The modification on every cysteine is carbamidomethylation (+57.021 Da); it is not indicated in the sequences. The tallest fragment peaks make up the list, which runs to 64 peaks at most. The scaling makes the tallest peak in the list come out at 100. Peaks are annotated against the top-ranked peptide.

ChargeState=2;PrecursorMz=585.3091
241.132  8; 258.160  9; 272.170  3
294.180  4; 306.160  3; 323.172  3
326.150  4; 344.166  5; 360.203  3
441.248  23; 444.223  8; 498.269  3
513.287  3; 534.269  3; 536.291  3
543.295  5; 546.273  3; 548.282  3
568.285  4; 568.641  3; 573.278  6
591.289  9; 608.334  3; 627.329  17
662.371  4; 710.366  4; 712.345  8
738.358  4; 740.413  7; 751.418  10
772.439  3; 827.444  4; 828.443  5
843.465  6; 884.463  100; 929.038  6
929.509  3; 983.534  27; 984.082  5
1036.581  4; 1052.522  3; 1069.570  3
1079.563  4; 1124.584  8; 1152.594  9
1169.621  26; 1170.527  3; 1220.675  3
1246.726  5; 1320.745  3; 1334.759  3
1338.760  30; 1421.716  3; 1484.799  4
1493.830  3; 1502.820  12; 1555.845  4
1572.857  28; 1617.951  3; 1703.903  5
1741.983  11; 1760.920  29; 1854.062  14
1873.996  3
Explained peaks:
294.180  y2+
441.248  y3+
627.329  y4+
740.413  y5+
827.444  y6+
884.463  y7+
983.534  y8+
543.295  b5+
258.160  a2+
444.223  internal GSLW
534.269  internal SLWF
Call: WVGSLWFFK (prob. 99%)
PTMs: none | Formula: C62H80N12O11 | Precursor mass error: -2.8 ppm | Explained intensity: 38% | Bonds covered: 7 of 8 | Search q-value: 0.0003 | From protein: Methylosome protein WDR77 (Wdr77, Q99J09) | Position in protein: 54-62 | Species: Mus musculus | Measured neutral mass: 1168.604 Da | Residues whose order the peaks leave open: F8-K9

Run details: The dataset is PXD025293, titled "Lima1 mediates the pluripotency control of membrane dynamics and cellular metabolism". This one is from Mus musculus. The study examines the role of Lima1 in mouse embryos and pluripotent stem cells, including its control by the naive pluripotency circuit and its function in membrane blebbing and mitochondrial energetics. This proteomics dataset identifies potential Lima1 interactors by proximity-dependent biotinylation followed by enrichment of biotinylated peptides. Proximity-biotinylated lysates (1 mg) digested with LysC/trypsin; biotinylated peptides enriched with anti-biotin antibody beads; C18 Stage tips; nanoElute C18 90 min gradient; timsTOF Pro positive mode PASEF. Recorded for this sample: treatment: proximity-dependent biotinylation of Lima1 interactors; extract: anti-biotin antibody enrichment of biotinylated peptides. The proteins had been digested by trypsin. The experiment used timsTOF Pro as its mass spectrometer. These are deconvoluted peaks, so an ion of higher charge, the precursor included, can appear at its 1+ m/z.